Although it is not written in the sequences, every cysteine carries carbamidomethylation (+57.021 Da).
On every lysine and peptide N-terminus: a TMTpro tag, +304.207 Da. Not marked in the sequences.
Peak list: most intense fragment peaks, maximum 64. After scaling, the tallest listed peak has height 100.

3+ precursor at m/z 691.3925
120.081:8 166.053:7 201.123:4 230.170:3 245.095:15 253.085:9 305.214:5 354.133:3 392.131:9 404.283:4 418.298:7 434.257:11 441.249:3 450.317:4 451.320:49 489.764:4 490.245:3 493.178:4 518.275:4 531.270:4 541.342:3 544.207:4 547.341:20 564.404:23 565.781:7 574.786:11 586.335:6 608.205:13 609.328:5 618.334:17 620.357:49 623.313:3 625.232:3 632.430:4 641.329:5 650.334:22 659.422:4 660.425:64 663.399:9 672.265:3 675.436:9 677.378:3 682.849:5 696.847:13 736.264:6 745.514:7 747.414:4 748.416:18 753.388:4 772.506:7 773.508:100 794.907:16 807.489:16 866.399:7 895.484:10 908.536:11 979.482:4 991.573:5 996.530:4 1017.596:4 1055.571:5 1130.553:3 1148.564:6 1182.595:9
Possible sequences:
* EILLPM[Oxidation]M[Oxidation]TDQLK - 99%
Modified residues: oxidation on M6 and oxidation on M7
Calculated mass: 2071.1554 Da
Intensity explained: 59%
Bonds covered: 9 of 11
Protein: Dedicator of cytokinesis protein 1 (DOCK1, Q14185)
Neutral mass: 2071.156 Da
Stretches of unproven order: P5-M6, D9-Q10
Ions assigned: internal-PM[Oxidation] at 245.095, tag ion at 305.214, internal-PM[Oxidation]M[Oxidation] at 392.131, b1 at 434.257, y1 at 451.320, internal-PM[Oxidation]M[Oxidation]T at 493.178, b2 at 547.341, y2 at 564.404, internal-PM[Oxidation]M[Oxidation]TD at 608.205, y8-CH4SO^2+ at 618.334, a3 at 632.430, y8-H2O^2+ at 641.329, y8^2+ at 650.334, b3 at 660.425, y3-NH3 at 675.436, internal-PM[Oxidation]M[Oxidation]TDQ at 736.264, a4 at 745.514, b4 at 773.508, y4 at 807.489, y5 at 908.536, y6-CH4SO at 991.573, b6 at 1017.596, y6 at 1055.571

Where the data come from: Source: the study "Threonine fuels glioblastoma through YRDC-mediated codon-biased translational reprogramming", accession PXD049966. Material from Homo sapiens was analysed. Conditions of this sample: strain: GSC456; material: glioblastoma stem cells; health: glioblastoma; fraction: 04. The enzyme used for digestion was trypsin. Instrument = Orbitrap Fusion Lumos; fragmentation = HCD.